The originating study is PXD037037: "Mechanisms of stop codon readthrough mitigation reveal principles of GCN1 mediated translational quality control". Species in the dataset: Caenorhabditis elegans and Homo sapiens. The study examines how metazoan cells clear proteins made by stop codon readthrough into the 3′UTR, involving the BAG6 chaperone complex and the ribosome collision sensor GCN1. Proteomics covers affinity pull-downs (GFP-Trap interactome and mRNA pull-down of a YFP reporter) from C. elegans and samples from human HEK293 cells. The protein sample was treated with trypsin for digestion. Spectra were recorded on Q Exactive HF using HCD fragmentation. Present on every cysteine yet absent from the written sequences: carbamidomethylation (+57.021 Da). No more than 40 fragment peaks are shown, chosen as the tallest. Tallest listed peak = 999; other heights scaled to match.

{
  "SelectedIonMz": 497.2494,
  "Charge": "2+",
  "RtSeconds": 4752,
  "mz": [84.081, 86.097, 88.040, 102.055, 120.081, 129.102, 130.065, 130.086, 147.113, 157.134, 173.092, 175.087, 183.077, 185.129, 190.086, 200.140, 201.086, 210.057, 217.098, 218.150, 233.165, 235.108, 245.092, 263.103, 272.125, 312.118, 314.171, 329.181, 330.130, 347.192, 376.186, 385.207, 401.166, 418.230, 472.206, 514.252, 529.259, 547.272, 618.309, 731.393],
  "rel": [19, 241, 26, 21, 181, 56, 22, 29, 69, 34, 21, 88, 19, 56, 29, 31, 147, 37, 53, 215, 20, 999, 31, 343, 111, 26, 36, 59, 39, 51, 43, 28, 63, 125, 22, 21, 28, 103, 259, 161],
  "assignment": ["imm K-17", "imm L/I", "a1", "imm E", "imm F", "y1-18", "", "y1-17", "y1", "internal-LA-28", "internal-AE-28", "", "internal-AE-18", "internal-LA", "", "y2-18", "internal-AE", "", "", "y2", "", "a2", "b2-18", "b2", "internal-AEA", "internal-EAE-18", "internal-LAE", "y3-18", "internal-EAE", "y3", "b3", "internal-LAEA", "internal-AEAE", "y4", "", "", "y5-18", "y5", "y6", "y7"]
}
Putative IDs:
- DFLAEAEAK - secure, 99%
Modifications: none | Formula: C44H68N10O16 | Mass error: +2.8 ppm | Observed mass: 992.484 Da